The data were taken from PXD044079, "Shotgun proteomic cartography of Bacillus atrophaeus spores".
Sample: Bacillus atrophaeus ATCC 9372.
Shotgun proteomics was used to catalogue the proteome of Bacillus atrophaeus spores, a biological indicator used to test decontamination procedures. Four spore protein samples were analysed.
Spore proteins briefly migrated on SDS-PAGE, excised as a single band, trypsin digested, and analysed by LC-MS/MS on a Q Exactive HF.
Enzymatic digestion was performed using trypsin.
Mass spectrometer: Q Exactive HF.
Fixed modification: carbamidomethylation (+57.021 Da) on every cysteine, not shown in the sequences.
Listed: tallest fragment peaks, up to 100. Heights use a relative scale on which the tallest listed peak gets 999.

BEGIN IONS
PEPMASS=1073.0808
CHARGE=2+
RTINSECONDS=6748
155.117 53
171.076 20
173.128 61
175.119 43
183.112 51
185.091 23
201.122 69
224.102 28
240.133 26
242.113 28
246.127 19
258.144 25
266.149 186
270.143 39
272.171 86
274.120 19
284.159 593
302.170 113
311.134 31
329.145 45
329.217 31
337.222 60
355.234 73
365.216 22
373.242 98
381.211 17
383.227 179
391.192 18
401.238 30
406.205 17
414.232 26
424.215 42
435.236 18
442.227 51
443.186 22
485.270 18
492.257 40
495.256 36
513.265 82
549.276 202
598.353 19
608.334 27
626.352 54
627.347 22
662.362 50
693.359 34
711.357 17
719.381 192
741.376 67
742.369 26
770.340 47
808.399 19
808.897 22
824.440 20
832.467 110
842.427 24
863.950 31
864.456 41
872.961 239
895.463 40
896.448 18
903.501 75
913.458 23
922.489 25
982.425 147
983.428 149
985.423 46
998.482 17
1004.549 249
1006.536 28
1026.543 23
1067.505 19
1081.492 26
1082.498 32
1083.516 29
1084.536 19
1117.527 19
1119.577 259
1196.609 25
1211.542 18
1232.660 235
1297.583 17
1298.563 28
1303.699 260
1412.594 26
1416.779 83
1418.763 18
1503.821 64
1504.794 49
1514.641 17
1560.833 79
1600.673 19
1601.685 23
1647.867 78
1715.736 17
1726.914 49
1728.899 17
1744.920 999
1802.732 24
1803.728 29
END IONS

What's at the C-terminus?
Arginine, i.e. R.

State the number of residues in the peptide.
22 residues long.

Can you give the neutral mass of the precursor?
Neutral mass: 2144.147 Da; formula: (m/z − 1.00728) × 2.

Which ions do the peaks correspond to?
175.12 = y1 | 272.17 = y2 | 435.24 = y3 | 492.26 = y4 | 549.28 = y5 | 662.36 = y6 | 719.38 = y7 | 832.47 = y8 | 903.50 = y9 | 1004.55 = y10 | 1119.58 = y11 | 1232.66 = y12 | 1303.70 = y13 | 1416.78 = y14 | 1503.82 = y15 | 1560.83 = y16 | 1647.87 = y17 | 824.44 = y17^2 | 1744.92 = y18 | 872.96 = y18^2 | 922.49 = y19^2 | 201.12 = b2 | 302.17 = b3 | 401.24 = b4 | 1726.91 = y18-18 | 863.95 = y18-18^2 | 864.46 = y18-17^2 | 183.11 = b2-18 | 284.16 = b3-18 | 383.23 = b4-18 | 711.36 = b8-18 | 173.13 = a2 | 373.24 = a4 | 185.09 = internal PS | 224.10 = internal PSG-18 | 240.13 = internal GSL-18 | 242.11 = internal PSG | 258.14 = internal GSL | 329.15 = internal PSGS | 355.23 = internal ALGI | 442.23 = internal PSGSL | 513.27 = internal PSGSLA

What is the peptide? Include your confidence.
1. ISTVPSGSLALDTALGIGGYPR: 99%